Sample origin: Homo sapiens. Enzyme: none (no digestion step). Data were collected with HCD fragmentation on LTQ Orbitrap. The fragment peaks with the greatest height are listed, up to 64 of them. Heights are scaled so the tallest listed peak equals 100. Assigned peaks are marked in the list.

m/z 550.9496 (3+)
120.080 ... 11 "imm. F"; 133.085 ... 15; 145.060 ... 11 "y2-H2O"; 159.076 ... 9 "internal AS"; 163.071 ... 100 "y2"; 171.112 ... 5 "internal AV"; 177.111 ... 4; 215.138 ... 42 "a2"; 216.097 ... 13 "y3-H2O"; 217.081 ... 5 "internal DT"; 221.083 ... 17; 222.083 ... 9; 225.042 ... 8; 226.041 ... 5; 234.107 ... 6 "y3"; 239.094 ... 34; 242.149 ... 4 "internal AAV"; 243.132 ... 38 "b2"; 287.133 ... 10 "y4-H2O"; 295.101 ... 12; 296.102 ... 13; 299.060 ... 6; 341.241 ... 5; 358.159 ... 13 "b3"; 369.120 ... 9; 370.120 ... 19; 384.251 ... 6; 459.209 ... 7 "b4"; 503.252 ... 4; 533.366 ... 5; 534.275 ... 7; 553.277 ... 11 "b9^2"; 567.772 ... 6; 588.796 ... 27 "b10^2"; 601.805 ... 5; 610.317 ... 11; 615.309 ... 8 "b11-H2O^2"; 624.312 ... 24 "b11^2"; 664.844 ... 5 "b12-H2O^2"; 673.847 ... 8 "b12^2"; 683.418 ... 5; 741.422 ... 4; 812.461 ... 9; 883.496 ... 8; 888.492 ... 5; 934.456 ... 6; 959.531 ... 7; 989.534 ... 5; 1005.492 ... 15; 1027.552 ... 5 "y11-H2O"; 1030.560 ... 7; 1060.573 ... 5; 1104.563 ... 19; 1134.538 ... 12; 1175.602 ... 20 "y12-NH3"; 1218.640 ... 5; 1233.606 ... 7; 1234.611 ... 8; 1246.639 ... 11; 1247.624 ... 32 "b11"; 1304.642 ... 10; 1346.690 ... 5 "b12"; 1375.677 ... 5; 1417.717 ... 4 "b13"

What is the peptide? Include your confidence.
IEDTFETLRAAVAASG
Reliability: 0.99
Runners-up: nothing close